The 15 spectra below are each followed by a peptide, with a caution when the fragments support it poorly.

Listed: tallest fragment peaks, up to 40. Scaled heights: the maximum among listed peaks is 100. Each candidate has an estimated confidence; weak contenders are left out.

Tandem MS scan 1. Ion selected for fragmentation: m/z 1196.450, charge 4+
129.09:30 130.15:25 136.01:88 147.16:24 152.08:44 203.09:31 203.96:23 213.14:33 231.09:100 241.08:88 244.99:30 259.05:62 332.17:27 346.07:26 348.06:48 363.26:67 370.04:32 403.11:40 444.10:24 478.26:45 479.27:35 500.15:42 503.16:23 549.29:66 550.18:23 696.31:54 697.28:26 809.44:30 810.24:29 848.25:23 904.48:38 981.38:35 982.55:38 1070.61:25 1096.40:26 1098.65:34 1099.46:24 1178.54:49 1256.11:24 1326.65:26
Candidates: unknown
Neutral mass: 4781.771 Da

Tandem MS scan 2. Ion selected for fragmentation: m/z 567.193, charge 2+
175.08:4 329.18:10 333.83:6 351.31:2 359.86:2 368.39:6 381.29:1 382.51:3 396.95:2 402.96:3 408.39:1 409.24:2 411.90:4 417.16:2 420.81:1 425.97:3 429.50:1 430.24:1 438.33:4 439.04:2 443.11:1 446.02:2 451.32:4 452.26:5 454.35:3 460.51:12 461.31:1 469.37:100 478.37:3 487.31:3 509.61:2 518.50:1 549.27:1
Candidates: unidentified
Neutral mass: 1132.371 Da

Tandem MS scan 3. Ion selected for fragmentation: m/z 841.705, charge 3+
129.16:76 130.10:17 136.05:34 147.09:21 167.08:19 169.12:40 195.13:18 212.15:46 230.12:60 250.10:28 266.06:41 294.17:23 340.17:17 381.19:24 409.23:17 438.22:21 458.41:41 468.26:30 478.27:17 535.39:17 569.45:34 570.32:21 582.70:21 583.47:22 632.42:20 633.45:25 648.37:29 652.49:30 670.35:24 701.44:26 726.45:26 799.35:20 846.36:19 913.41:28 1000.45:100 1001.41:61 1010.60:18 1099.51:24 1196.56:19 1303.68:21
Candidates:
1. EPTKPLES[+79.9663]PTS[+79.9663]PVSNETTSSFK | 0.80
2. EPTKPLESPT[+79.9663]S[+79.9663]PVSNETTSSFK | 0.05
Taxon: Mus musculus | Neutral mass: 2522.093 Da
Peak identities, taking the likeliest candidate: 129.16: y1-H2O | 147.09: y1 | 294.17: y2 | 381.19: y3 | 438.22: b4-H2O | 468.26: y4 | 569.45: y5 | 633.45: y12-H3PO4^2+ | 648.37: b6-H2O | 670.35: y6 | 799.35: y7 | 913.41: y8 | 1000.45: y9 | 1001.41: y9 iso1 | 1099.51: y10 | 1196.56: y11

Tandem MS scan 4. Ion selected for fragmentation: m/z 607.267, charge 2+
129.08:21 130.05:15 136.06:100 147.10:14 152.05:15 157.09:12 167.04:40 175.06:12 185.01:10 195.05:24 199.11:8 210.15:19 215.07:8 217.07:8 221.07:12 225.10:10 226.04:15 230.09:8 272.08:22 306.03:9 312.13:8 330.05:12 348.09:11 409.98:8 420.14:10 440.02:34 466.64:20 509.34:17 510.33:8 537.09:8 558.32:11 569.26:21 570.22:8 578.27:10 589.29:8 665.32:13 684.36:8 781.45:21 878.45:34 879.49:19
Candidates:
1. AS[+79.9663]PPPDAPEPR | 0.99
Modified residues: phosphorylation on S2 | Taxon: Mus musculus | Neutral mass: 1212.519 Da
Peak identities: 157.09: y1-H2O | 175.06: y1 | 221.07: b2-H2O | 272.08: y2 | 440.02: y8^2+ | 558.32: precursor-H3PO4^2+ | 569.26: y5 | 570.22: y5 iso1 | 684.36: y6 | 781.45: y7 | 878.45: y8 | 879.49: y8 iso1

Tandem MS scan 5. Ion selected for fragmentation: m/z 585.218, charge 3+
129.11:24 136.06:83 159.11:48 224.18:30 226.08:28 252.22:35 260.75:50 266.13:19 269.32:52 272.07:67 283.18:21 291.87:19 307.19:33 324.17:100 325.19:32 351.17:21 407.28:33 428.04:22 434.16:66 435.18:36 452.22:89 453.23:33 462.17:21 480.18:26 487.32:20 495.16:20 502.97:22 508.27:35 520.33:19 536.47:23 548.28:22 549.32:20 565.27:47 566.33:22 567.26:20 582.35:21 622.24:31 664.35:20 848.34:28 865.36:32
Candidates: not identified
Neutral mass: 1752.632 Da

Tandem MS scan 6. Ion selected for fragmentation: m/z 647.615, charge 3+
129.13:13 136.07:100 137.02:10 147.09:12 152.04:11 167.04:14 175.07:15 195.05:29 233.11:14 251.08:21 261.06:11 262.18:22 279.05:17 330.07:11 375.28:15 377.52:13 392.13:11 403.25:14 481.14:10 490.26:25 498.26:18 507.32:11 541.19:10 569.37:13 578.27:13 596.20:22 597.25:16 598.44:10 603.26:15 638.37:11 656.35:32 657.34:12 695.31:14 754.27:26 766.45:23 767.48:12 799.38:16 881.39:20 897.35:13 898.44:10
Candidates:
1. RAS[+79.9663]GSGVSDYDYLDLDK | 0.65
2. RASGS[+79.9663]GVSDYDYLDLDK | 0.35
Taxon: Mus musculus | Neutral mass: 1939.823 Da
Peak identities, taking the likeliest candidate: 129.13: a1 or y1-H2O | 136.07: imm. Y | 147.09: y1 | 262.18: y2 | 375.28: y3 | 392.13: b8^2+ | 490.26: y4 | 498.26: b6-H3PO4 | 578.27: b6-H2O | 596.20: b6 | 603.26: y5 | 695.31: b7 | 766.45: y6 | 767.48: y6 iso1 | 799.38: b9-H3PO4 | 881.39: y7 | 897.35: b9

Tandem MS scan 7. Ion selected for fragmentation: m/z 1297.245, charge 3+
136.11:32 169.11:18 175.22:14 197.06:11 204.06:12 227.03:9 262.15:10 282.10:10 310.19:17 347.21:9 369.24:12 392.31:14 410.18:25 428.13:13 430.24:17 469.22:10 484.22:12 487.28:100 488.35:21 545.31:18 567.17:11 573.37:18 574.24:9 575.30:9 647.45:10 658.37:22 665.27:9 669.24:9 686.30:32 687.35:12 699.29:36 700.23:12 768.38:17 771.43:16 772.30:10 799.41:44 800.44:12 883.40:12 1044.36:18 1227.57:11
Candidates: none found
Neutral mass: 3888.713 Da

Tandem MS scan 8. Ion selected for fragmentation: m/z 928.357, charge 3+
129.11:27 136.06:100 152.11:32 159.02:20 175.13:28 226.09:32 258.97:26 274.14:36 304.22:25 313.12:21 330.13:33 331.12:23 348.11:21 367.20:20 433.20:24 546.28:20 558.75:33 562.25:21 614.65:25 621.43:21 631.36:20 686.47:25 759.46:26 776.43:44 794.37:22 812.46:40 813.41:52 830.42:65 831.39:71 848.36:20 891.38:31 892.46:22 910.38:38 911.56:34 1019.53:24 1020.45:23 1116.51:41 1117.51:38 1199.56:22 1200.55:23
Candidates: unidentified
Neutral mass: 2782.049 Da

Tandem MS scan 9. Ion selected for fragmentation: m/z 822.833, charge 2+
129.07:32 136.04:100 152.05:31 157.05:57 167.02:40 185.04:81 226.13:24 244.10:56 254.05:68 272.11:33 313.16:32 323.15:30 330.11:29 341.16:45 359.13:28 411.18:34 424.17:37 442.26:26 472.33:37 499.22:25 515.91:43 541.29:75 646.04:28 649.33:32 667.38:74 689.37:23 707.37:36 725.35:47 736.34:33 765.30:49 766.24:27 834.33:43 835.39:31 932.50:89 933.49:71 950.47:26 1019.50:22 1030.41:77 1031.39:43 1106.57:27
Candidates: none found
Neutral mass: 1643.651 Da

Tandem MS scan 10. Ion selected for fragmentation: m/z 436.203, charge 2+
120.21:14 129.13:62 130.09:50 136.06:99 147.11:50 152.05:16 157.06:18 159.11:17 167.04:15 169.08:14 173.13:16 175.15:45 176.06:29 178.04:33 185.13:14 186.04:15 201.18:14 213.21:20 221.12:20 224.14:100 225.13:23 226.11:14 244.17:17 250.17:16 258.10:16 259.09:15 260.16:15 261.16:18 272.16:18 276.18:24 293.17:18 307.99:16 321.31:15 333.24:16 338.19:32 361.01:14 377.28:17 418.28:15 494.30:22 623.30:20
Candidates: no reliable match
Neutral mass: 870.391 Da

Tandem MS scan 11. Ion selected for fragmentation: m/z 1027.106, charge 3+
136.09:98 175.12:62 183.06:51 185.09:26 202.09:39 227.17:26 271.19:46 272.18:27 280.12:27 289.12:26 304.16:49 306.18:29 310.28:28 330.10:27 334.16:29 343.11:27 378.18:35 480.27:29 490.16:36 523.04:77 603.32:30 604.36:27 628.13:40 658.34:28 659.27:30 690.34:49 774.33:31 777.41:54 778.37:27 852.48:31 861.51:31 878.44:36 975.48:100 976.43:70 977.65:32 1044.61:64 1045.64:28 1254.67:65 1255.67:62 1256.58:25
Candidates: no reliable match
Neutral mass: 3078.296 Da

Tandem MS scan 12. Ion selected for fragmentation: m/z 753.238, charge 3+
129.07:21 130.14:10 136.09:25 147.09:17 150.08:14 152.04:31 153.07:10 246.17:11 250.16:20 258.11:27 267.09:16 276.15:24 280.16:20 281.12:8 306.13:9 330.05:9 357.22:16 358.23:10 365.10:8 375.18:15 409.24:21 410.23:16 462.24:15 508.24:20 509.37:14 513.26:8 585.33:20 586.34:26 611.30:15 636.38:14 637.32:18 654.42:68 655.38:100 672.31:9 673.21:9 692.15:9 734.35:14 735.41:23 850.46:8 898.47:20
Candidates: no confident match
Neutral mass: 2256.692 Da

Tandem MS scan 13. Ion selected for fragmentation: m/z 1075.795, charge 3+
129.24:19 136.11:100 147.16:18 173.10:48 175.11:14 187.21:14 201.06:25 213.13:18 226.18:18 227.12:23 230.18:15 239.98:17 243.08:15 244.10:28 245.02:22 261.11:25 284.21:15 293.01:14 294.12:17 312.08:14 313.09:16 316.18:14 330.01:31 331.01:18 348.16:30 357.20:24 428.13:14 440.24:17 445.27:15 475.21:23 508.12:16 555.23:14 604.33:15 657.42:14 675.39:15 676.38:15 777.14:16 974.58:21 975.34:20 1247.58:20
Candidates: no peptide assigned
Neutral mass: 3224.363 Da

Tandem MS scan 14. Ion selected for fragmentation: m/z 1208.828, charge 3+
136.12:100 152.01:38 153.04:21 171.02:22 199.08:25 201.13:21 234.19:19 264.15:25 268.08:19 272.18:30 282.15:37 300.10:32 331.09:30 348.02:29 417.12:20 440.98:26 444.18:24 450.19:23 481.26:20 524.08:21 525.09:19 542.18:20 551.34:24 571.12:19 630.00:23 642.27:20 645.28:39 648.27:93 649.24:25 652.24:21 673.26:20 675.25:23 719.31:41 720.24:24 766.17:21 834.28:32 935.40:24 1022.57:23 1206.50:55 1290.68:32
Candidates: no peptide assigned
Neutral mass: 3623.462 Da

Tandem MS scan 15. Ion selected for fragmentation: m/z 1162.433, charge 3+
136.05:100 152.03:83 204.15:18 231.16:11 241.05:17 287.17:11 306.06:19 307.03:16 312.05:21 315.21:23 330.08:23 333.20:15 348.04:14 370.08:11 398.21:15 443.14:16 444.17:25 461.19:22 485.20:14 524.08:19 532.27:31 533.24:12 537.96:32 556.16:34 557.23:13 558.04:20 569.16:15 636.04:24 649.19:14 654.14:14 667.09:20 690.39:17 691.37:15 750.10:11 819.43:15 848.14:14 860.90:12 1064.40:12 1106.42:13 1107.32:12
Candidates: no confident match
Neutral mass: 3484.277 Da

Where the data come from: The origin of the sample is Mus musculus. Instrument = Orbitrap Fusion Lumos. Expect fragment mass errors of up to 0.5 m/z.